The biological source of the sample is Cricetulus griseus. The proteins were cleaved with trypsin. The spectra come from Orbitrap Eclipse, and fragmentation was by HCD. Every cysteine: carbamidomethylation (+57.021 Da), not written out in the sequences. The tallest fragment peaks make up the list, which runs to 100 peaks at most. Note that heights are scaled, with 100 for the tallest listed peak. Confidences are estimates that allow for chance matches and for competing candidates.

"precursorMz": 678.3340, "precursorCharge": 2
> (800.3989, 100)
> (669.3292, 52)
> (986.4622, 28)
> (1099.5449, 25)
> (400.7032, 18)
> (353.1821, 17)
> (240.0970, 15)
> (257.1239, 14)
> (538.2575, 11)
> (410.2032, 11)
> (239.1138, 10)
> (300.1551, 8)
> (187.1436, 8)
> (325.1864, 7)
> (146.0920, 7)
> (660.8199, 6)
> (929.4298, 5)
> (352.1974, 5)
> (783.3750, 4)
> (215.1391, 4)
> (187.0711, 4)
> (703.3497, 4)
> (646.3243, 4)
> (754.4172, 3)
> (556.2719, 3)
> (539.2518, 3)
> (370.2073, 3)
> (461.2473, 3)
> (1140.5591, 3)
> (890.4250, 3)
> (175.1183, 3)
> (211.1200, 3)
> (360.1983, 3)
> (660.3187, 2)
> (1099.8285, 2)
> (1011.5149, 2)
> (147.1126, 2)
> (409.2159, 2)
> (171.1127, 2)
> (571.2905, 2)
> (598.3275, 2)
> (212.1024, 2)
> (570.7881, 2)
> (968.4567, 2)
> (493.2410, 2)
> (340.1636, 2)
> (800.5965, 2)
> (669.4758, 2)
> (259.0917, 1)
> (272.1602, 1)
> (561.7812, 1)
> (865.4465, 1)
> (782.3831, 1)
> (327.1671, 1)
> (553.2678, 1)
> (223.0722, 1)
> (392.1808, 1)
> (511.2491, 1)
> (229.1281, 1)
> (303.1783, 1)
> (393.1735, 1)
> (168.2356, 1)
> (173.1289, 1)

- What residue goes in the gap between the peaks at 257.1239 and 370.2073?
  The spacing of 113.0834 matches leucine or isoleucine (L/I), whose residue mass is 113.0841.

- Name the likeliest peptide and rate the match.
  QQLGEPGGQTGQR
Chance of being right: 0.99

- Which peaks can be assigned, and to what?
  int(LG) at 171.11, y1 at 175.12, int(GE) at 187.07, int(PGG) at 212.10, a2 at 229.13, b2-H2O at 239.11, b2-NH3 at 240.10, b2 at 257.12, int(LGE) at 300.16, y2 at 303.18, int(PGGQ) at 340.16, b3-H2O at 352.20, b3-NH3 at 353.18, y3 at 360.20, b3 at 370.21, y8^2+ at 400.70, b4-H2O at 409.22, b4-NH3 at 410.20, y4 at 461.25, b5-H2O at 538.26, b5 at 556.27, y5-H2O at 571.29, y6 at 646.32, precursor-H2O^2+ at 669.33, y7 at 703.35, y8-H2O at 782.38, y8-NH3 at 783.38, y8 at 800.40, y10-H2O at 968.46, y10 at 986.46, y11 at 1099.54

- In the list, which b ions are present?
  b2, b3 and b5.

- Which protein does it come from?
  Trans-Golgi network integral membrane protein 2 (Tgoln2, A0A9J7GGY1), residues 278 to 290.

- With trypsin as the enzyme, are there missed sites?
  No, none.